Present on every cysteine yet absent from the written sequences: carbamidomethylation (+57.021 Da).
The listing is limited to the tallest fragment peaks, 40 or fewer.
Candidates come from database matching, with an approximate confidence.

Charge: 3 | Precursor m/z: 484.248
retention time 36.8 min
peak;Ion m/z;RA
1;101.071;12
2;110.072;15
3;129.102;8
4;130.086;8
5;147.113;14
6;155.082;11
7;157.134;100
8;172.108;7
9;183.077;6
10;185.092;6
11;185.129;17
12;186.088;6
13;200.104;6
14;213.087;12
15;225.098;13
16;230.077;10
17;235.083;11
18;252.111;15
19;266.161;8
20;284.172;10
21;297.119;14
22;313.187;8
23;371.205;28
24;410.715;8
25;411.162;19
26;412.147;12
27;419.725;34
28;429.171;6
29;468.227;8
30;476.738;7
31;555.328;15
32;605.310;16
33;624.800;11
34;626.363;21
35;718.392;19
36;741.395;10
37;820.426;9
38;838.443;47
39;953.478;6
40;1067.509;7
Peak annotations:
imm(Q) 101.071
imm(H) 110.072
y1-H2O 129.102
y1-NH3 130.086
y1 147.113
a2 157.134
int(QA-CO) 172.108
int(DP-CO) 185.092
b2 185.129
int(AN) 186.088
int(QA) 200.104
int(DP) 213.087
int(SH) 225.098
int(ND) 230.077
y2-H2O 266.161
y2 284.172
b3 313.187
y3 371.205
y8++ 419.725
int(QAND) 429.171
y5 555.328
y12-H2O++ 624.800
y6 626.363
y7 741.395
y8-H2O 820.426
y8 838.443
y9 953.478
y10 1067.509
Likeliest peptide: AIQANDPDAAISHK - 0.99
Elemental formula: C61H99N19O22 | Calculated monoisotopic mass: 1449.7212 Da | Cleavages seen: 11 of 13 | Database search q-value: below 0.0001 | From protein: Leucine-rich PPR motif-containing protein, mitochondrial (bsf, Q9VJ86) | Observed mass: 1449.722 Da

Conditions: The specimen is from Drosophila melanogaster. Recorded for this sample: material: flight muscle. Enzyme used for proteolysis: trypsin. Spectra were acquired by HCD fragmentation; the instrument was Q Exactive HF.